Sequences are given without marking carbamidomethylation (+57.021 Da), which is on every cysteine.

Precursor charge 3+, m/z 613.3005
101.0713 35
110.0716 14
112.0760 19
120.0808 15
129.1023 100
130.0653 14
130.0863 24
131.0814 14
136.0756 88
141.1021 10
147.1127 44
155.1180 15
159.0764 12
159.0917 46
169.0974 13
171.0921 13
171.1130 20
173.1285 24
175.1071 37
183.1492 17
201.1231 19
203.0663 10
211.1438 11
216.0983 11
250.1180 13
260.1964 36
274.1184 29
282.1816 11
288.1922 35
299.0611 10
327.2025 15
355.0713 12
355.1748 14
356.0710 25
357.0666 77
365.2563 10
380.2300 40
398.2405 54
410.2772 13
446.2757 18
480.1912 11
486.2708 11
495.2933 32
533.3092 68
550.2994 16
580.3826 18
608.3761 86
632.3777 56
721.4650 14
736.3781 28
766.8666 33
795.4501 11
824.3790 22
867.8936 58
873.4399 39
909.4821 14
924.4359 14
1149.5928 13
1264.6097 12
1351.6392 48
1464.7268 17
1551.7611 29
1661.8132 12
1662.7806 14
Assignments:
- 147.1127: y_1 +K
- 1149.5928: y_8
- 1264.6097: y_9 +D
- 1351.6392: y_10 +S
- 1464.7268: y_11 +I
- 1551.7611: y_12 +S
- 159.0764: b_2 +AS
- 129.1023: y_1-H2O
- 130.0863: y_1-NH3
- 1661.8132: y_13-H2O
- 1662.7806: y_13-NH3
- 131.0814: a_2
- 101.0713: immonium Q
- 110.0716: immonium H
- 120.0808: immonium F
- 136.0756: immonium Y
- 159.0917: immonium W
Proposed sequence: ASQSISDFLHWYQQK, high
PTMs: none
Monoisotopic mass: 1836.8795 Da
Taxon: Mus musculus
Neutral mass: 1836.880 Da
Stretches of unproven order: A1-S2, F8-Q14

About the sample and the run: The sample originates from Mus musculus. Experimental condition: material: testis; genotype: wild type; treatment: anti-DNALI1 immunoprecipitation; extract: anti-DNALI1 immunoprecipitate; method: Orbitrap Fusion HCD DDA. Protein digestion was performed with trypsin. The peak lists were processed by MaxQuant, which moves fragments of known charge to their 1+ m/z.